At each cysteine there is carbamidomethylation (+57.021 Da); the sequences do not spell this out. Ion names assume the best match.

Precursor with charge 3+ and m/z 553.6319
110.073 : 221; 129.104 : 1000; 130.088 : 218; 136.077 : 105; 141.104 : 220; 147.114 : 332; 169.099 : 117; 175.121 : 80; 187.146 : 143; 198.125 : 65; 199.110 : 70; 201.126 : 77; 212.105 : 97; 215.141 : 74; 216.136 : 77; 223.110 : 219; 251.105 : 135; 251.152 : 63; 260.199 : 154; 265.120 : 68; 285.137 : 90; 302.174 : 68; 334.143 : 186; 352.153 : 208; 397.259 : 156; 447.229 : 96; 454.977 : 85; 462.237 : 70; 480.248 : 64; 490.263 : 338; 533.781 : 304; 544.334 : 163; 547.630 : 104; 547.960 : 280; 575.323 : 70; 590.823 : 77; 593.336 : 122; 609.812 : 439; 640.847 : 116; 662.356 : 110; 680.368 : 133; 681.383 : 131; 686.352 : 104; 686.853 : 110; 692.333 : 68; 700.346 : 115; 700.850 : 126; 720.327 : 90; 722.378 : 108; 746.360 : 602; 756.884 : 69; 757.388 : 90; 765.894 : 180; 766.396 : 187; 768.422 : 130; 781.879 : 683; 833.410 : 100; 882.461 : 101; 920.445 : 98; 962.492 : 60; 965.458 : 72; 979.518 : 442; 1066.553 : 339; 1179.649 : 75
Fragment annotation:
mz,ion
147.11,y1
260.20,y2
397.26,y3
544.33,y4
681.38,y5
768.42,y6
882.46,y7
979.52,y8
490.26,y8^2+
1066.55,y9
533.78,y9^2+
1179.65,y10
640.85,y11^2+
722.38,y12^2+
765.89,y13^2+
216.14,b2
480.25,b4
593.34,b5
680.37,b6
700.35,b12^2+
756.88,b13^2+
129.10,y1-H2O
130.09,y1-NH3
962.49,y8-NH3
757.39,y13-NH3^2+
198.13,b2-H2O
199.11,b2-NH3
462.24,b4-H2O
575.32,b5-H2O
662.36,b6-H2O
547.63,precursor-H2O^3+
547.96,precursor-NH3^3+
187.15,int. TI-CO
201.13,int. IS
212.11,int. PN
215.14,int. TI
223.11,int. SY-CO
251.11,int. SY
251.15,int. HI
265.12,int. YT
285.14,int. HF
302.17,int. TIS
334.14,int. SYT-H2O
352.15,int. SYT
720.33,int. PNSHFH
110.07,H immonium
136.08,Y immonium
700.85,b12^2+ M+1
766.40,y13^2+ M+1
Best candidate: KSYTISPNSHFHIK - 99%
Modifications: none | Calculated monoisotopic mass: 1657.8576 Da | Mass error: +9.8 ppm | Backbone bonds with an ion: 13 of 13 | Protein: Protocadherin beta-11 (PCDHB11, Q9Y5F2) | Measured neutral mass: 1657.874 Da

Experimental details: Sample origin: Homo sapiens. MS2 fragmentation method: HCD.